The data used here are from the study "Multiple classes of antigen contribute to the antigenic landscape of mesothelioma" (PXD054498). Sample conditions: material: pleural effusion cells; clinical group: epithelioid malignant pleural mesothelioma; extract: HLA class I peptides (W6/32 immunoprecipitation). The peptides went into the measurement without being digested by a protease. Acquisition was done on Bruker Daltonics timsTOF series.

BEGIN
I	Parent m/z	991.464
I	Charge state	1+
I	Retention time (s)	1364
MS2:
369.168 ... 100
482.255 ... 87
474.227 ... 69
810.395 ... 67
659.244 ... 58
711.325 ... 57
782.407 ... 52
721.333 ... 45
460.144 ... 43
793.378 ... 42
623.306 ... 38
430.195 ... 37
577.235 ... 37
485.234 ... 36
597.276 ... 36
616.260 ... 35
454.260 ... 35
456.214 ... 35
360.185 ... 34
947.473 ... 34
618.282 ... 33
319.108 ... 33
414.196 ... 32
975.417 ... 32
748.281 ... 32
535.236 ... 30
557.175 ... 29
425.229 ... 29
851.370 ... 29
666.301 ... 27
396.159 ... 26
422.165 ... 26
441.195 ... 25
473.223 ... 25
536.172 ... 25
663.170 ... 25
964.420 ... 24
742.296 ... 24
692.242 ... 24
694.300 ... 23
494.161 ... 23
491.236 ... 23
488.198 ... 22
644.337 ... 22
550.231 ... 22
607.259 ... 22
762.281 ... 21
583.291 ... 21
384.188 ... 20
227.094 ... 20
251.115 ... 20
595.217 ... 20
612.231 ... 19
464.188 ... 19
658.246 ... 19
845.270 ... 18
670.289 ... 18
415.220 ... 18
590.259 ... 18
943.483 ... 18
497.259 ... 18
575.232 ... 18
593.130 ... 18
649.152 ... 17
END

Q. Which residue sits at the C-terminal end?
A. Tyrosine, Y.

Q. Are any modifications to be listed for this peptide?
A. Modifications to report: none.

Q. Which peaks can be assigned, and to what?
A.
| m/z | ion |
|---|---|
| 227.094 | b2 |
| 369.168 | b4 |
| 396.159 | y3 |
| 414.196 | int. AIND |
| 454.260 | a5 |
| 482.255 | b5 |
| 623.306 | y5 |
| 694.300 | b7-NH3 |
| 711.325 | b7 |
| 782.407 | a8 |
| 793.378 | b8-NH3 |
| 810.395 | b8 |

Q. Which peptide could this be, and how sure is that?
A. PEAAINDVY, probability 98%

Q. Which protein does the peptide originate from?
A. Importin subunit beta-1 (KPNB1, Q14974), residues 440 to 448.

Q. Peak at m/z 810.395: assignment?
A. The peak at m/z 810.395 belongs to b8, i.e. the first 8 residues (PEAAINDV), charge 1+.

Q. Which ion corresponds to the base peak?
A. Ion: b4. m/z: 369.168. Corresponds to the first 4 residues (PEAA), charge 1+.